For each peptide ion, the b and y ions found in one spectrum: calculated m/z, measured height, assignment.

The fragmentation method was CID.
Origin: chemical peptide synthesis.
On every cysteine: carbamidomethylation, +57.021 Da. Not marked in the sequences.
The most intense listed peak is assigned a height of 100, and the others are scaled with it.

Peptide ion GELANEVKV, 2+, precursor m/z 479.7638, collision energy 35
<peaks>
187.071|26 [b2]
246.181|51 [y2]
300.155|28 [b3]
345.250|13 [y3]
371.193|23 [b4]
386.732|49 [y7(2+)]
421.224|100 [b8(2+)]
451.253|10 [y8(2+)]
474.292|5 [y4]
485.235|5 [b5]
588.335|31 [y5]
614.278|13 [b6]
659.372|51 [y6]
713.346|46 [b7]
772.456|67 [y7]
841.441|64 [b8]
</peaks>

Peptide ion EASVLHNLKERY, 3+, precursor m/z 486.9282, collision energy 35
<peaks>
182.081|2 [y1]
201.087|2 [b2]
298.164|2 [y4(2+)]
338.182|3 [y2]
354.706|5 [y5(2+)]
387.187|1 [b4]
411.727|23 [y6(2+)]
432.732|1 [b8(2+)]
467.225|9 [y3]
480.257|9 [y7(2+)]
536.799|100 [y8(2+)]
586.333|12 [y9(2+)]
595.320|8 [y4]
629.849|28 [y10(2+)]
639.352|12 [b11(2+)]
665.367|2 [y11(2+)]
708.404|6 [y5]
822.447|7 [y6]
</peaks>

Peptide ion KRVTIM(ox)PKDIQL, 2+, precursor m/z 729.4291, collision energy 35
<peaks>
260.160|12 [y2]
357.213|8 [y6(2+)]
373.245|17 [y3]
485.319|17 [b4]
487.273|4 [y8(2+)]
488.271|12 [y4]
537.797|8 [y9(2+)]
543.310|12 [b9(2+)]
598.404|46 [b5]
599.852|46 [b10(2+)]
616.366|8 [y5]
663.882|100 [b11(2+)]
665.382|25 [y11(2+)]
713.419|67 [y6]
745.439|42 [b6]
842.492|4 [b7]
860.455|12 [y7]
970.587|12 [b8]
1085.614|38 [b9]
1198.698|12 [b10]
</peaks>

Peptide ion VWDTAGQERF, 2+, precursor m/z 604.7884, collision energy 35
<peaks>
286.155|37 [b2]
322.187|10 [y2]
401.182|21 [b3]
451.230|15 [y3]
502.230|28 [b4]
522.249|62 [b9(2+)]
555.254|26 [y9(2+)]
573.267|40 [b5]
579.289|10 [y4]
630.288|3 [b6]
636.310|75 [y5]
707.347|25 [y6]
758.347|10 [b7]
808.395|30 [y7]
887.389|5 [b8]
923.422|100 [y8]
1043.490|3 [b9]
1109.501|2 [y9]
</peaks>

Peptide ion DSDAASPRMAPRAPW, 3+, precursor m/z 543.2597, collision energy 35
<peaks>
203.066|9 [b2]
205.097|7 [y1]
302.150|16 [y2]
313.674|5 [y5(2+)]
318.093|10 [b3]
349.193|1 [y6(2+)]
373.187|9 [y3]
389.130|15 [b4]
400.680|3 [b8(2+)]
414.713|4 [y7(2+)]
460.167|26 [b5]
466.201|12 [b9(2+)]
492.763|17 [y8(2+)]
501.719|13 [b10(2+)]
529.288|10 [y4]
550.245|1 [b11(2+)]
584.806|71 [y10(2+)]
620.324|95 [y11(2+)]
626.341|66 [y5]
628.296|9 [b12(2+)]
644.252|2 [b7]
655.843|70 [y12(2+)]
663.815|6 [b13(2+)]
697.378|7 [y6]
712.341|23 [b14(2+)]
713.356|100 [y13(2+)]
756.872|3 [y14(2+)]
800.353|1 [b8]
828.419|1 [y7]
</peaks>

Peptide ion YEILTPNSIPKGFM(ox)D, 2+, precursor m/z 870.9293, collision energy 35
<peaks>
281.080|1 [y2]
293.113|10 [b2]
406.197|12 [b3]
519.281|5 [b4]
561.268|3 [y10(2+)]
611.792|5 [y11(2+)]
613.265|2 [y5]
620.329|17 [b5]
668.334|3 [y12(2+)]
710.318|58 [y6]
717.382|2 [b6]
724.876|14 [y13(2+)]
804.411|7 [b14(2+)]
823.402|4 [y7]
831.425|2 [b7]
910.434|5 [y8]
918.457|3 [b8]
1024.477|2 [y9]
1031.541|19 [b9]
1121.530|100 [y10]
1222.577|26 [y11]
1335.661|10 [y12]
1448.745|2 [y13]
1460.778|4 [b13]
</peaks>

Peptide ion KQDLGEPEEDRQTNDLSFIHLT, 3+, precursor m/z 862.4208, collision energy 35
<peaks>
370.208|5 [y3]
372.188|2 [b3]
485.272|2 [b4]
671.336|6 [b6]
713.334|1 [b12(2+)]
717.393|1 [y6]
722.881|5 [y12(2+)]
763.858|1 [b13(2+)]
780.394|6 [y13(2+)]
820.879|1 [b14(2+)]
830.477|7 [y7]
844.916|4 [y14(2+)]
878.393|14 [b15(2+)]
897.431|2 [b8]
934.935|6 [b16(2+)]
957.963|18 [y16(2+)]
978.451|6 [b17(2+)]
1022.485|1 [y17(2+)]
1026.474|4 [b9]
1050.995|11 [y18(2+)]
1051.985|30 [b18(2+)]
1107.537|10 [y19(2+)]
1108.527|100 [b19(2+)]
1141.501|4 [b10]
1160.595|1 [y10]
1165.051|13 [y20(2+)]
1177.056|11 [b20(2+)]
1229.080|10 [y21(2+)]
</peaks>